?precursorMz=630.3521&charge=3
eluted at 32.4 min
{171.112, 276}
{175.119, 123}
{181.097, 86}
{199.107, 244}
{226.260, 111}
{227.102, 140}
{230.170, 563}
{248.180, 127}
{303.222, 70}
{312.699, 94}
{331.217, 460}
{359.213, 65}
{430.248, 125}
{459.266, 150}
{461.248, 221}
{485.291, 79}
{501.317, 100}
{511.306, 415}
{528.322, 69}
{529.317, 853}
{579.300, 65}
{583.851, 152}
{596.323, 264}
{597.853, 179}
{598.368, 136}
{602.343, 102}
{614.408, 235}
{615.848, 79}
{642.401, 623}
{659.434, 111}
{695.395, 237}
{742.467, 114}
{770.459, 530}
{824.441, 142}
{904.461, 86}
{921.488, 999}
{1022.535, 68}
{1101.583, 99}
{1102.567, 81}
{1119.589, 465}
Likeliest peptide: (+229.16)-TPTLQPTPEVHNGLR [99%]
Chemical formula: C80[13C]4H138N23[15N]O25; Monoisotopic mass: 1888.0370 Da; Share of listed intensity explained: 84%; Backbone bonds with an ion: 11 of 14; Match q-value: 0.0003; Precursor neutral mass: 1888.034 Da
Labelled peaks:
{171.112, 276} "internal-GL"
{175.119, 123} "y1"
{181.097, 86} "internal-PT-H2O"
{199.107, 244} "internal-PT"
{226.260, 111} "unknown"
{227.102, 140} "internal-PE"
{230.170, 563} "cleaved tag"
{248.180, 127} "unknown"
{303.222, 70} "a1"
{312.699, 94} "unknown"
{331.217, 460} "b1"
{359.213, 65} "unknown"
{430.248, 125} "unknown"
{459.266, 150} "y4"
{461.248, 221} "y8++"
{485.291, 79} "unknown"
{501.317, 100} "a3"
{511.306, 415} "b3-H2O"
{528.322, 69} "unknown"
{529.317, 853} "b3"
{579.300, 65} "y5-NH3"
{583.851, 152} "unknown"
{596.323, 264} "y5"
{597.853, 179} "unknown"
{598.368, 136} "unknown"
{602.343, 102} "unknown"
{614.408, 235} "a4"
{615.848, 79} "unknown"
{642.401, 623} "b4"
{659.434, 111} "unknown"
{695.395, 237} "y6"
{742.467, 114} "a5"
{770.459, 530} "b5"
{824.441, 142} "y7"
{904.461, 86} "y8-NH3"
{921.488, 999} "y8"
{1022.535, 68} "y9"
{1101.583, 99} "y10-H2O"
{1102.567, 81} "y10-NH3"
{1119.589, 465} "y10"

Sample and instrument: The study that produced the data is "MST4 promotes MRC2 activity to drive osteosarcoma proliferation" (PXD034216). Derived from Homo sapiens. Recorded for this sample: strain: SaOS-2; material: osteosarcoma cells; tmt mix: MST4 overexpression and empty vector control, three replicates each. Proteolytic enzyme: trypsin. The instrument was Orbitrap Fusion, and the fragmentation method was HCD.